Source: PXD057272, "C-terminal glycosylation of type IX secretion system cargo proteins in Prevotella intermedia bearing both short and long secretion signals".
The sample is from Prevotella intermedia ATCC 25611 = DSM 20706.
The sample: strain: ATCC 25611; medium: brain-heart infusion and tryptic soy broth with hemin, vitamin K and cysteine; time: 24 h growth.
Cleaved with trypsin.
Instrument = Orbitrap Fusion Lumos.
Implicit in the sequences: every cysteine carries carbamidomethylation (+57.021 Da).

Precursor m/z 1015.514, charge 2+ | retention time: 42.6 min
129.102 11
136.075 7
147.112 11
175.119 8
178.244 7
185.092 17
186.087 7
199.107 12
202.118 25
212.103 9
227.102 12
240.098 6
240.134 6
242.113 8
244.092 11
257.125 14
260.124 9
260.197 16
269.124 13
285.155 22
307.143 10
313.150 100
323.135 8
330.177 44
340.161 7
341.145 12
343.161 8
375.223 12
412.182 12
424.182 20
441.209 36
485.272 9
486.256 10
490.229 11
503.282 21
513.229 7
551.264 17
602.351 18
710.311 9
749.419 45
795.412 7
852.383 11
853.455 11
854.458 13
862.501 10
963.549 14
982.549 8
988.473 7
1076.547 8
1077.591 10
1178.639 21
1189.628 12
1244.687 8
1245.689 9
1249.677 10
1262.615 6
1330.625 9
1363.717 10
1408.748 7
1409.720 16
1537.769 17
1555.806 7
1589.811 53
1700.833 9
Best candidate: [Delta:H(2)C(2)]-TGQQPENATNTIFVQDIK
Conf.: 85%
Runners-up: another sequence or form 15%
Share of listed intensity explained: 66%; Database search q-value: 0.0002; Protein match: Peptidase (D2S45_09500, A0A3R7W091); Location: 373-390; Precursor neutral mass: 2029.013 Da
Assigned peaks: 129.10 is y1-H2O, 147.11 is y1, 185.09 is b2, 186.09 is int(GQ), 199.11 is int(PE-CO), 227.10 is int(PE), 244.09 is int(EN), 257.13 is int(QQ), 260.20 is y2, 285.16 is a3, 313.15 is b3, 323.14 is int(PEN-H2O), 341.15 is int(PEN), 343.16 is int(VQD), 375.22 is y3, 412.18 is int(PENA), 424.18 is b4-NH3, 441.21 is b4, 485.27 is y4-H2O, 486.26 is y4-NH3, 490.23 is int(FVQD), 503.28 is y4, 513.23 is int(PENAT), 602.35 is y5, 749.42 is y6, 795.41 is y14++, 852.38 is b8, 862.50 is y7, 963.55 is y8, 1077.59 is y9, 1178.64 is y10, 1249.68 is y11, 1363.72 is y12, 1589.81 is y14, 1700.83 is y15-NH3